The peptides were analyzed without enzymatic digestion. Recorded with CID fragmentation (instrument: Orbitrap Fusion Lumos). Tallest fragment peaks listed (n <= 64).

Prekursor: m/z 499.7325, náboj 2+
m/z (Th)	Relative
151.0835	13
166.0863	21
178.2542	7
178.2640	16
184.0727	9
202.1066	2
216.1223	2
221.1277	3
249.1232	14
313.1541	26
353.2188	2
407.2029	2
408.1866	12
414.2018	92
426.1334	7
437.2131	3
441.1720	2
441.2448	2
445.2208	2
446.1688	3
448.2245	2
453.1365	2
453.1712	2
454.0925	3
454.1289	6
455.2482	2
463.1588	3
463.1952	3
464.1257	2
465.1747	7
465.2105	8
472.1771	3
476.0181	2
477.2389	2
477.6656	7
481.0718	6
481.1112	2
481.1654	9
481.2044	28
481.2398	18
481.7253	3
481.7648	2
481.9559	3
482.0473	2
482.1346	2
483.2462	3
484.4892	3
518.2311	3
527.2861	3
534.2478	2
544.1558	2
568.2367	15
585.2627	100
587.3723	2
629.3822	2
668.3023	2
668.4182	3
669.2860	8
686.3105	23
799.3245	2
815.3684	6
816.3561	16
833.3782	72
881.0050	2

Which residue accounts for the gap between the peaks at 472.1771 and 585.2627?
Peak-to-peak difference 113.0856; matches leucine or isoleucine (L/I), residue mass 113.0841.

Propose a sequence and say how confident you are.
- NENGGITFF (secure)

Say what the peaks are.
{"y1+": 166.09, "internal TF-CO": 221.13, "internal TF": 249.12, "y2+": 313.15, "y3+": 414.20, "b5+": 472.18, "y4+": 527.29, "b6-NH3+": 568.24, "b6+": 585.26, "b7-H2O+": 668.30, "b7-NH3+": 669.29, "b7+": 686.31, "b8-H2O+": 815.37, "b8-NH3+": 816.36, "b8+": 833.38}

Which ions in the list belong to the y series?
y1, y2, y3 and y4.

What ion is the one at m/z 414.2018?
m/z 414.2018: y3+, the last 3 residues (TFF), charge 1+.